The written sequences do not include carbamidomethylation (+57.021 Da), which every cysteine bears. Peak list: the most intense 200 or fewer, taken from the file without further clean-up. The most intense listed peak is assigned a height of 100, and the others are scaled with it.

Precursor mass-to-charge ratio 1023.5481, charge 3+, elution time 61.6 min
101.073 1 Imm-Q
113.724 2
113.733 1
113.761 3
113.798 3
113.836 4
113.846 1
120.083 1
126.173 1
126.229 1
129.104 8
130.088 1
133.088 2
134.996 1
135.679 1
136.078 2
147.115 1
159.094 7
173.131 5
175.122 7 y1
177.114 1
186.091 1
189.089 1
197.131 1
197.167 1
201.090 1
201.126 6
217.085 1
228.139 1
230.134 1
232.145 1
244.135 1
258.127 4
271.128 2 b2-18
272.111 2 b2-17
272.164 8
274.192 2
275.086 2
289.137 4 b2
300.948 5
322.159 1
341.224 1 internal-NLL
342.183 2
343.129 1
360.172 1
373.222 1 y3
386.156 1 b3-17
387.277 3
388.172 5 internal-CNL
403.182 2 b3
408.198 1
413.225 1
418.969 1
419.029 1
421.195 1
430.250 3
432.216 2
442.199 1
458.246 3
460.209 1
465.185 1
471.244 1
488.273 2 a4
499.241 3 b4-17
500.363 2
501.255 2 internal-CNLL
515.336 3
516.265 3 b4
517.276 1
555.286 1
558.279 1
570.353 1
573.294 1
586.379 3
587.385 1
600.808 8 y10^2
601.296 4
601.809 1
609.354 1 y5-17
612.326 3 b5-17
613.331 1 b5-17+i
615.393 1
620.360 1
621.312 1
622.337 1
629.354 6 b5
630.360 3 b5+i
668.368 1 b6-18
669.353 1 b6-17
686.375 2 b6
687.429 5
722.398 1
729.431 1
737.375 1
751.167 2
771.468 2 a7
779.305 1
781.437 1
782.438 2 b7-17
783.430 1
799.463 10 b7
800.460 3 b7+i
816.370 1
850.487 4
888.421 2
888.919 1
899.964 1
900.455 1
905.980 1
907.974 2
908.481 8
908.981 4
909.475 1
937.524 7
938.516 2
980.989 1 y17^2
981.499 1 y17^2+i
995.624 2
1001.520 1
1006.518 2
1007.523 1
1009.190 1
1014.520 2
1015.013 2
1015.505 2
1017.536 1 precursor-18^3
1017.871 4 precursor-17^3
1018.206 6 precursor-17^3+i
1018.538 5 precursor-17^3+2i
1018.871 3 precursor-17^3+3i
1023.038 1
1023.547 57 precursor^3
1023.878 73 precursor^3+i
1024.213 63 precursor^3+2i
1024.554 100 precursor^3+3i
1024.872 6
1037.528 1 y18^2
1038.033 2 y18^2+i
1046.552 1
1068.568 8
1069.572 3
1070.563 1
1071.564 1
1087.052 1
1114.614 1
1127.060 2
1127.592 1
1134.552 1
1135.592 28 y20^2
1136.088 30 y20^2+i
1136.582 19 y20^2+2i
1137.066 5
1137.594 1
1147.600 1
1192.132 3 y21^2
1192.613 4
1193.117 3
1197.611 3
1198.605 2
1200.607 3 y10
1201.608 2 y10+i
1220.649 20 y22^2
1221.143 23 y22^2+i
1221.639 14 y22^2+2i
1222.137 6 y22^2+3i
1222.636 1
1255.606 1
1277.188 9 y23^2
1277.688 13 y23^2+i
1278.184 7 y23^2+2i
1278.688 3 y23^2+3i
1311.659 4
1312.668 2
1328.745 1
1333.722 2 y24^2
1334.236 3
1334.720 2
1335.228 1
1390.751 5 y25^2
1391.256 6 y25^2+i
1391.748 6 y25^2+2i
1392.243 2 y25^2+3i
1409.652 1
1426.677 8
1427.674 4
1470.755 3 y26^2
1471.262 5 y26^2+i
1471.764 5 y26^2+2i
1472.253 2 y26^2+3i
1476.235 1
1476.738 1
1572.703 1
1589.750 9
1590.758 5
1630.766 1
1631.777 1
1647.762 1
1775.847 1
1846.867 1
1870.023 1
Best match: KCNLLGLPVITATQMLDSMQNNPRPTR (confidence 90%)
Modified residues: only the fixed ones; Formula: C129H222N40O40S3; Error: +16.1 ppm; Cleavages seen: 12 of 26; Protein's organism: Brochothrix thermosphacta; Order taken from the database: P8-V9, T11-D17, S18-R24, P25-T26
Likely co-fragmented peptide: TVAWYDNEMSYTAQLVR (2+), giving b2 201.126, b3 272.164, y2 274.192, y3 387.277, b4 458.246, y4 515.336, y5 586.379, b5 621.312, y6 687.429, y7 850.487, y8 937.524, y9 1068.568, y10 1197.611, y11 1311.659, y12 1426.677, y13 1589.750, y15 1846.867

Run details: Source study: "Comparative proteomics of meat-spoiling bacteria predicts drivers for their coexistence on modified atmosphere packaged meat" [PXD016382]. The sample: material: bacterial cells; medium: meat simulation medium; time: exponential growth phase. Cleavage enzyme: trypsin. Data were collected with HCD fragmentation on Q Exactive HF-X.